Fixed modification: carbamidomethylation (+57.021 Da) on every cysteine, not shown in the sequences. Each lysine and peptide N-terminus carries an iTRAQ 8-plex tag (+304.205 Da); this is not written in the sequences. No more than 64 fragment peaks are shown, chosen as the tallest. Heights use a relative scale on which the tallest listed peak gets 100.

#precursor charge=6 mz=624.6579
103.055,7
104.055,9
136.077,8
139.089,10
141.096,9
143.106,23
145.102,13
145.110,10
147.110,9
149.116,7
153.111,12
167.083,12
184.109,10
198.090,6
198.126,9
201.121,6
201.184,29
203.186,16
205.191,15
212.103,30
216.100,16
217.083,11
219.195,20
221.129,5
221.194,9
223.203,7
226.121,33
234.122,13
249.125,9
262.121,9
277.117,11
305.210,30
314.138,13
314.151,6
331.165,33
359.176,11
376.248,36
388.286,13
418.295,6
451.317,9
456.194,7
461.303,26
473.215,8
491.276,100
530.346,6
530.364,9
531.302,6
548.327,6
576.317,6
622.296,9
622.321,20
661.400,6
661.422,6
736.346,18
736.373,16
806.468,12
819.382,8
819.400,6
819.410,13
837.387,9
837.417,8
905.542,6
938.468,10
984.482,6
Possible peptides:
1. ADMNTFPNFNFEDPKFEVIDKPQS, probability 90%
Modifications: only the fixed ones
Calculated mass: 3741.9117 Da
Error: -2.1 ppm
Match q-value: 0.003
Protein match: ATP synthase peripheral stalk subunit F6, mitochondrial (ATP5PF, A0ABI7YEX0)
Location: 98-121
Taxon: Felis catus
Measured neutral mass: 3741.904 Da
Annotation:
imm. M: 104.055
y2-18: 216.100
y2-17: 217.083
y3-17: 314.138
y3: 331.165
int(FPN): 359.176
b1: 376.248
int(PNFN): 473.215
b2: 491.276
b3: 622.321
int(IDK): 661.422
b4: 736.373
b5-18: 819.400
b5: 837.417
int(PKFEV): 905.542
b6: 984.482

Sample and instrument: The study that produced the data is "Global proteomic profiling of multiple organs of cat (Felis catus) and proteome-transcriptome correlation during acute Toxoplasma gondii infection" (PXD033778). Organism: Felis catus. The digesting enzyme was trypsin. Data acquired on TripleTOF 5600.